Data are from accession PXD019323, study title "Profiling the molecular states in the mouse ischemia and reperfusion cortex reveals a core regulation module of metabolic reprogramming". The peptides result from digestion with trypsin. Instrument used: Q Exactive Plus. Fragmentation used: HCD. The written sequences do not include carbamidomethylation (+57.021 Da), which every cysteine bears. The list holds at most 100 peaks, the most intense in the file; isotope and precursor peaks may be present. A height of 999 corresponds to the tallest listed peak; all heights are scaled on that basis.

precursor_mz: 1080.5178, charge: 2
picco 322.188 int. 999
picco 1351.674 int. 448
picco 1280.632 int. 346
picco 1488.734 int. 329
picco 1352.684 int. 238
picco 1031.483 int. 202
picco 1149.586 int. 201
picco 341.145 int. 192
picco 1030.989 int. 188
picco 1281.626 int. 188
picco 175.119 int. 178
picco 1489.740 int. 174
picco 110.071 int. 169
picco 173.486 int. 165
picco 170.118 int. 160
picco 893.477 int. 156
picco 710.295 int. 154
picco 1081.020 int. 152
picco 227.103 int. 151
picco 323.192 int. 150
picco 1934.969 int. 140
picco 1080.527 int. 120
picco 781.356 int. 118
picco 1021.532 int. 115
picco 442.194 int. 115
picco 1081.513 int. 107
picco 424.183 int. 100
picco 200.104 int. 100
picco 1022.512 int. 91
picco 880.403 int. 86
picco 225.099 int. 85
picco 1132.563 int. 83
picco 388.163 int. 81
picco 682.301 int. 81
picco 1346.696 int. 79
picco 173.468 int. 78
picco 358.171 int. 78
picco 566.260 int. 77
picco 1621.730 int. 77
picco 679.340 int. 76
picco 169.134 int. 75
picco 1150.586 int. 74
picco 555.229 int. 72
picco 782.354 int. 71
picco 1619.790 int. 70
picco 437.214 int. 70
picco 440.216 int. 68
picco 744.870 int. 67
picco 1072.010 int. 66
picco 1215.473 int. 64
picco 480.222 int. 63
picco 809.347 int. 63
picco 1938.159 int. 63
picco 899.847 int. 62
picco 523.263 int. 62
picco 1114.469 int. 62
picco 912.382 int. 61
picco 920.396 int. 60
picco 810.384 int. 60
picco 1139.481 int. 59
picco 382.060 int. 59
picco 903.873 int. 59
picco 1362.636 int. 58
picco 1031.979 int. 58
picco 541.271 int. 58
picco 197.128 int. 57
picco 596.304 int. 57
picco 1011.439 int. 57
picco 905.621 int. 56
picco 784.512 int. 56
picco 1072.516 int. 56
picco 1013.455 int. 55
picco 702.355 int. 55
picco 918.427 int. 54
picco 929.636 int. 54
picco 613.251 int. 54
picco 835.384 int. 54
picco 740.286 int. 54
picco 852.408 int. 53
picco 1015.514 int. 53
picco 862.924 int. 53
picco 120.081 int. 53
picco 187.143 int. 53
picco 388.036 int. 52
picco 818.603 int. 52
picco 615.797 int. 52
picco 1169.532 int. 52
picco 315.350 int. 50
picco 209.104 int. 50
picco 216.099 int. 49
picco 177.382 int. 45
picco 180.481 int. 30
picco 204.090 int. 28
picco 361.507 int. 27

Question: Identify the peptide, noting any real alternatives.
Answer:
1. VPENTMHAMQQK[+86.0368]LEDFR (confidence 0.90)

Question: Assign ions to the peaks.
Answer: 110.071 [immonium H], 120.081 [immonium F], 169.134 [a2], 175.119 [y1], 197.128 [b2], 209.104 [internal-HA], 216.099 [internal-NT], 227.103 [internal-PE], 322.188 [y2], 323.192 [y2 M+1], 341.145 [internal-PEN], 388.163 [internal-MQQ], 437.214 [y3], 440.216 [b4], 442.194 [internal-PENT], 541.271 [b5], 566.260 [y4], 679.340 [y5], 710.295 [internal-PENTMH], 744.870 [y11^2], 809.347 [b7], 810.384 [y12^2], 852.408 [y13-NH3^2], 880.403 [b8], 893.477 [y6], 1011.439 [b9], 1021.532 [y7], 1030.989 [y16^2], 1031.483 [y16^2 M+1], 1031.979 [y16^2 M+2], 1072.010 [precursor-NH3^2], 1072.516 [precursor-NH3^2 M+1], 1132.563 [y8-NH3], 1139.481 [b10], 1149.586 [y8], 1150.586 [y8 M+1], 1280.632 [y9], 1281.626 [y9 M+1], 1351.674 [y10], 1352.684 [y10 M+1], 1488.734 [y11], 1489.740 [y11 M+1], 1619.790 [y12]